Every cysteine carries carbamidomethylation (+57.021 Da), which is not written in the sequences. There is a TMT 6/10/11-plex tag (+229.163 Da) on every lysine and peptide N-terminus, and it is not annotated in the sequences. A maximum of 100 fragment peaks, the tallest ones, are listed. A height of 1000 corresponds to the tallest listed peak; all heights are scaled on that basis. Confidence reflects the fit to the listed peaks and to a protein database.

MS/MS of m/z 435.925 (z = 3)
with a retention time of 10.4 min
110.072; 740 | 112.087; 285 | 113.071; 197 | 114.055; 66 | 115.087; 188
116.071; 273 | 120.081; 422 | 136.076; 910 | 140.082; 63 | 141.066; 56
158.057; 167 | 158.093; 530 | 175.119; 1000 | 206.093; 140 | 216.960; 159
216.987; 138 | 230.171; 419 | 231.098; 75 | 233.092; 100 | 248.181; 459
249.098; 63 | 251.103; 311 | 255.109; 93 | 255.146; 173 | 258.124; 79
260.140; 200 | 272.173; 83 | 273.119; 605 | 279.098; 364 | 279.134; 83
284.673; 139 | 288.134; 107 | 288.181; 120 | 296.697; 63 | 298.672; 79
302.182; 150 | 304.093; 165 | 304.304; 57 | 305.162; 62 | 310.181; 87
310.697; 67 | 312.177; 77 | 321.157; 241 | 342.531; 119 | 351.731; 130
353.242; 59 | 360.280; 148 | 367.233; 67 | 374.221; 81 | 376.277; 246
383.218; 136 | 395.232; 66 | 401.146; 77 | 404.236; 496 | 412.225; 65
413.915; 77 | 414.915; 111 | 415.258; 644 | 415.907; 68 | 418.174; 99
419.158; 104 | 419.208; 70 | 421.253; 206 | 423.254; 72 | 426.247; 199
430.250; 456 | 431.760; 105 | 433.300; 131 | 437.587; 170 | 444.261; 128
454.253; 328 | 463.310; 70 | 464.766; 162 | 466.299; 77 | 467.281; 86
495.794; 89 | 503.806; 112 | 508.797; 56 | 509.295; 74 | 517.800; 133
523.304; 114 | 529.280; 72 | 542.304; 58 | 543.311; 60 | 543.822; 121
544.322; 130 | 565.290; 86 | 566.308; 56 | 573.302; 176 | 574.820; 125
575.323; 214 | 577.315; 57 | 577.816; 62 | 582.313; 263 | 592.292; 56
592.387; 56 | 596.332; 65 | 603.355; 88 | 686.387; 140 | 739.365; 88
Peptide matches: {"RPHLEATPR": "confident, 99%"}
Modified residues: only the fixed ones
Molecular formula: C54[13C]4H97N18[15N]O15
Calculated monoisotopic mass: 1304.7516 Da
Bond coverage: 7 of 8
Identified fragments: 110.072 [Imm-H], 112.087 [Imm-R-NH3], 158.093 [y1-NH3], 175.119 [y1], 230.171 [intact tag], 255.146 [y2-NH3], 272.173 [y2], 302.182 [b3-NH3++], 310.697 [b3++], 367.233 [b4++], 412.225 [y7++], 423.254 [b5-NH3++], 426.247 [y4-H2O], 430.250 [precursor-NH3+++], 431.760 [b5++], 444.261 [y4], 466.299 [b2-NH3], 467.281 [b6++], 508.797 [b7-H2O++], 509.295 [b7-NH3++], 517.800 [b7++], 573.302 [y5], 592.387 [a3], 603.355 [b3-NH3], 686.387 [y6]

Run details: The sample was sourced from Rattus norvegicus. Sample conditions: material: adenohypophysis; multiplexed conditions: negative control and GnRH (gonadorelin) treated. The peptides result from digestion with trypsin. Instrument: Q Exactive HF (fragmentation by HCD).